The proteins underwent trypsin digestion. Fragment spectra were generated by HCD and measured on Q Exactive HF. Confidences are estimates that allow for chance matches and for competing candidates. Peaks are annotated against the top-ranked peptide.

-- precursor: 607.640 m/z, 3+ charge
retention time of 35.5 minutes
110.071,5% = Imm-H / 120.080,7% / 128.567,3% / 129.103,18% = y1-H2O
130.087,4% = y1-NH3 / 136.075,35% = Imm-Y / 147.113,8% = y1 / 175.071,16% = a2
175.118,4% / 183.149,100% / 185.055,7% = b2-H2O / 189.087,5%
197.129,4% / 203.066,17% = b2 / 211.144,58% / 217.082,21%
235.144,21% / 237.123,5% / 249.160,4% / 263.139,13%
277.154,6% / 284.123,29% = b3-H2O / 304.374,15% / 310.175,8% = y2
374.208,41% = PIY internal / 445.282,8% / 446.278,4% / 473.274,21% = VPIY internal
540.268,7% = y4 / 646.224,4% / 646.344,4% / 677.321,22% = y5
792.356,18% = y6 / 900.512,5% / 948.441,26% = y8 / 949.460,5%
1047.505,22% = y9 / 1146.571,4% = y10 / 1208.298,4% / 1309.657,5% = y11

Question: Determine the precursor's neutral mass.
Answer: Result 1819.898 Da; calc: (m/z − 1.00728) × 3.

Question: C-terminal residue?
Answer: Lysine (K)

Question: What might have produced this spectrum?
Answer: {"DSVPIYVVGVN[Deamidated]HTEYK": 0.99}

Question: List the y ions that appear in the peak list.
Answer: y1, y2, y4, y5, y6, y8, y9, y10 and y11.

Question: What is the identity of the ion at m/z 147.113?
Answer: The peak at m/z 147.113 is assigned to y1, which represents the last residue (K), charge 1+.

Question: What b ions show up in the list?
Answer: b2.